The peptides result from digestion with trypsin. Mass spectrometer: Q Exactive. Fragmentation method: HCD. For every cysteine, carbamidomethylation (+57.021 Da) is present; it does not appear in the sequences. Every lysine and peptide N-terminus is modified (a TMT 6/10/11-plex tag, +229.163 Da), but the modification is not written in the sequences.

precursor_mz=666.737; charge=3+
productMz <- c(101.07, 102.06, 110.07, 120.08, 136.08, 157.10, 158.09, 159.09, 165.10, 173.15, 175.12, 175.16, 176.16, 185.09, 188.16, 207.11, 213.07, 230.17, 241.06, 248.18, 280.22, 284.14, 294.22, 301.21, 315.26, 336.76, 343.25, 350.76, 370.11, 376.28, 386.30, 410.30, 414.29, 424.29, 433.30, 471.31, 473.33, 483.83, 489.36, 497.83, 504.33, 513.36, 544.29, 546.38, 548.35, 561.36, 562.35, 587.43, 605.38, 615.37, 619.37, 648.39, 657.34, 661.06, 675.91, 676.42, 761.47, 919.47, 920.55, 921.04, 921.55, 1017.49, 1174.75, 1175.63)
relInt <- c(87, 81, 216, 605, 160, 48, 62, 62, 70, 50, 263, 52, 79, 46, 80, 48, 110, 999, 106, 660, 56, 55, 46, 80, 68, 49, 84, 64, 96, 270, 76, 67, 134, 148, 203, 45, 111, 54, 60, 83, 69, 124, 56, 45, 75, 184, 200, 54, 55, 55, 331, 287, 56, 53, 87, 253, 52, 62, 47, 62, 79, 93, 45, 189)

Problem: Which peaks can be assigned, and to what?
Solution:
102.06 E immonium
120.08 F immonium
230.17 tag ion
294.22 b1(2+)
350.76 b2(2+)
376.28 y1
424.29 b3(2+)
433.30 y2
497.83 b4(2+)
504.33 y3
561.36 y4
562.35 b5(2+)
587.43 b1
619.37 b6(2+)
648.39 y5
661.06 precursor-NH3(3+)
675.91 b7(2+)
761.47 y6

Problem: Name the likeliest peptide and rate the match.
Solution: KIFFENLSGAGK
Probability: 0.99
Next best: none found

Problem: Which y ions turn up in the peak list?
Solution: y1, y2, y3, y4, y5 and y6.

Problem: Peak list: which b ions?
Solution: b1, b2, b3, b4, b5, b6 and b7.

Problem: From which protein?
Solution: ATP-dependent 6-phosphofructokinase (PFKP, A0A669EAN3), residues 8 to 19.